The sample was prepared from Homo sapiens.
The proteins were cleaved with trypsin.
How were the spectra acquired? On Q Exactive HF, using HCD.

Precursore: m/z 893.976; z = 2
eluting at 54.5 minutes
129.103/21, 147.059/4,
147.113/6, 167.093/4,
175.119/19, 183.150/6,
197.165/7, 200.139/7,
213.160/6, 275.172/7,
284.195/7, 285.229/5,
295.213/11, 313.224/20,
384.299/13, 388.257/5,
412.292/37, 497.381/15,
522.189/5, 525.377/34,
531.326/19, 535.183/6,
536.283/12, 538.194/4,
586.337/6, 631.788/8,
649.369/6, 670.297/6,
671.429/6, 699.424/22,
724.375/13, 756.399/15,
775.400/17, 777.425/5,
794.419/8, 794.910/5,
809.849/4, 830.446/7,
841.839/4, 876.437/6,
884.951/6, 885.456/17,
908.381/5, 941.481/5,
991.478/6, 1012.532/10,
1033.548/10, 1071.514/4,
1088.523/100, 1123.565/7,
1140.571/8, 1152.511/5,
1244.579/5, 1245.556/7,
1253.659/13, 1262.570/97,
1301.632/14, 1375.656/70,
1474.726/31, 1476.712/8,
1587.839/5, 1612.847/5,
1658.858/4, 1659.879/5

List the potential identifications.
1) KAIVIC[Propionamide]PTDEDLKDR | 90%

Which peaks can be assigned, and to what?
175.119 is y1; 200.139 is b2; 213.160 is internal IV; 284.195 is internal AIV; 285.229 is a3; 295.213 is b3-H2O; 313.224 is b3; 384.299 is a4; 412.292 is b4; 497.381 is a5; 525.377 is b5; 531.326 is y4; 631.788 is y10²⁺; 671.429 is a6; 699.424 is b6; 775.400 is y6; 794.419 is y13²⁺; 885.456 is prec-NH3²⁺; 991.478 is y8; 1071.514 is y9-NH3; 1088.523 is y9; 1244.579 is y10-H2O; 1245.556 is y10-NH3; 1262.570 is y10; 1375.656 is y11; 1474.726 is y12; 1612.847 is b14; 1658.858 is y14

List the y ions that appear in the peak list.
y1, y4, y6, y8, y9, y10, y11, y12, y13 and y14.

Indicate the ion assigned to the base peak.
The signal at m/z 1088.523 is annotated y9: the last 9 residues (PTDEDLKDR), charge 1+.